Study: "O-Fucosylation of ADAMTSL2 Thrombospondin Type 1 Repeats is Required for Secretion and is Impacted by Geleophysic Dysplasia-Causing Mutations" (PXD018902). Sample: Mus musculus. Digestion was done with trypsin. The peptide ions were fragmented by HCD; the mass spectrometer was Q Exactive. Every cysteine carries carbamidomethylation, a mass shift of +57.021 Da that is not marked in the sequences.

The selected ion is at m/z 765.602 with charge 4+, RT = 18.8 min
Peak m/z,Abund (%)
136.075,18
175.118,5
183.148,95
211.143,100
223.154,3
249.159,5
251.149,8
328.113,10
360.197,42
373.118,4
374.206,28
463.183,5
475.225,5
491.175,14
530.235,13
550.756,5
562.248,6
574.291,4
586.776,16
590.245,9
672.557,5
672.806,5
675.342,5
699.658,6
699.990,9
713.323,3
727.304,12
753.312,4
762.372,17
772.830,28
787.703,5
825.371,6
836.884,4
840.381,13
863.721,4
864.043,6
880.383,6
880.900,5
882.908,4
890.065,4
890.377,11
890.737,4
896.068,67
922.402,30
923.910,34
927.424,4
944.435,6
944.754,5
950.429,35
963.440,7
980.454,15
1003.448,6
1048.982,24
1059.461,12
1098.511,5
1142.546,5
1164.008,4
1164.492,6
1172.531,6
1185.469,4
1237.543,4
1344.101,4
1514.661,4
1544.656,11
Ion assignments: y1 +R (175.118) | y3 +GQ (360.197) | y4 +D (475.225) | y5 +V (574.291) | y6 +T (675.342) | y7 +S (762.372) | y8 +C (922.402) | y9 +H (1059.461) | y9(2+) (530.235) | y10 +L (1172.531) | y10(2+) (586.776) | y13 +PCD (1544.656) | y13(2+) (772.830) | y14(2+) +K (836.884) | y15(2+) +S (880.383) | y16(2+) +S (923.910) | y17(2+) +I (980.454) | y18(2+) +H (1048.982) | y18(3+) (699.658) | y19(2+) +V (1098.511) | y21(2+) +DY (1237.543) | y21(3+) (825.371) | y22(3+) +D (863.721) | y23(3+) +P (896.068) | y24(3+) +Y (950.429) | b2 +PL (211.143) | b3 +Y (374.206) | b8 (963.440) | b9(2+) +H (550.756) | b16(2+) (944.435) | a2 (183.148) | internal-HI-CO (223.154) | internal-HI (251.149) | internal-PDD (328.113) | internal-PCD (373.118) | internal-YPDD (491.175) | internal-PDDYV (590.245) | internal-PDDYVH (727.304) | imm(Y) (136.075) | y18(3+) M+1 (699.990)
Peptide matches:
  PLYPDDYVHISSKPCDLHCSTVDGQR [high]
Calculated monoisotopic mass: 3058.3913 Da
Matched intensity: 85%
Organism: Mus musculus
Observed mass: 3058.379 Da
Order not fixed by the main ion series: P1-L2, D6-Y7, P14-D16, G24-Q25